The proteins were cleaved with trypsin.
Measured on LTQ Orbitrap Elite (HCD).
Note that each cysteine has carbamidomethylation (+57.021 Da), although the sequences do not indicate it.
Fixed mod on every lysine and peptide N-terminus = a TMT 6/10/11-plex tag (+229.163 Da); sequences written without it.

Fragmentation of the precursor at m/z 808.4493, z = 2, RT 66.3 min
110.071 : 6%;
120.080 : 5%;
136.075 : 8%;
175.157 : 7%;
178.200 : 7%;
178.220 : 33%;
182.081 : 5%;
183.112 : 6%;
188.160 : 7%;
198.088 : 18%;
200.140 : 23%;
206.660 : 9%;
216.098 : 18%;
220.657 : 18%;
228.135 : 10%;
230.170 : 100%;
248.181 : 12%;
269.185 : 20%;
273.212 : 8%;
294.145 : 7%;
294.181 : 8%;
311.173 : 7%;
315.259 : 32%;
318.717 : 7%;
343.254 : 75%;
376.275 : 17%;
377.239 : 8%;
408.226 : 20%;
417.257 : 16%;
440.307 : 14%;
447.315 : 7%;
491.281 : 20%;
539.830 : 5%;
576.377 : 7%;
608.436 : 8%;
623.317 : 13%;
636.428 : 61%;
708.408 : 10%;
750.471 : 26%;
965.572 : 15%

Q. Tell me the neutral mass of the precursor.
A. 1614.884 Da [(m/z − 1.00728) × 2].

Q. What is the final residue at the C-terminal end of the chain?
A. Tyrosine, symbol Y.

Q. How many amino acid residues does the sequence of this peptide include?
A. Peptide length = 12 residues.

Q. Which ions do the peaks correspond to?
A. 136.075 (imm. Y) | 182.081 (y1) | 230.170 (whole tag) | 294.181 (int PPV) | 311.173 (int PVN) | 315.259 (a1) | 343.254 (b1) | 408.226 (int PPVN) | 440.307 (b2) | 608.436 (a4) | 623.317 (int PPVNTN) | 636.428 (b4) | 750.471 (b5)

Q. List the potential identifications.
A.
  IPPVNTNLENLY (confidence 0.99)

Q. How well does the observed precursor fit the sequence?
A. Theoretical m/z 808.4483; mass error +1.3 ppm.

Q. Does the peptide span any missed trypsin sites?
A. Count: 0.